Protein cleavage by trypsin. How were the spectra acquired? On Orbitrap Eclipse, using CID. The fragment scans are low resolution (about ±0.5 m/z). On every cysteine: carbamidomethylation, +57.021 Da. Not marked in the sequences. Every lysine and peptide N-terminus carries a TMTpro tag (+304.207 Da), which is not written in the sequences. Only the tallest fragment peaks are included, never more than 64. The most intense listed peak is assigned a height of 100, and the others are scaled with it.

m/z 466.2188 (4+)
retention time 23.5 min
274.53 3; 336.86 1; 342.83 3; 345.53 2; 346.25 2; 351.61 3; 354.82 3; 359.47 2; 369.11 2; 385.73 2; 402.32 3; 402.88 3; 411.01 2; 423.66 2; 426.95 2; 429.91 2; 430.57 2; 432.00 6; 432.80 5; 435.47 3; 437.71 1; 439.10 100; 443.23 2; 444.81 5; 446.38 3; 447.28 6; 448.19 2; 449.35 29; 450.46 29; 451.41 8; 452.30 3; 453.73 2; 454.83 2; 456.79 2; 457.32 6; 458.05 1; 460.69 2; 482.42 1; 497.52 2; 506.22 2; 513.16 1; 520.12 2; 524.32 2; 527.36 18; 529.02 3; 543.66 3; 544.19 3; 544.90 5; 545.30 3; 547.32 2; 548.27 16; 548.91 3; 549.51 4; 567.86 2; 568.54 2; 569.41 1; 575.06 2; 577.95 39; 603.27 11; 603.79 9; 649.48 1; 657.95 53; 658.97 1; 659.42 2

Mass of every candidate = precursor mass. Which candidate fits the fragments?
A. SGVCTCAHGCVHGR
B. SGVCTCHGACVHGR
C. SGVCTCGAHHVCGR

The answer is A. The number of matched b and y ions is 13 for A, 11 for B and 11 for C.

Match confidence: good, 90%
Peak assignments: 527.36 = y9++, 577.95 = y10++, 657.95 = y11++, 439.10 = y11+++, 449.35 = b2, 548.27 = b3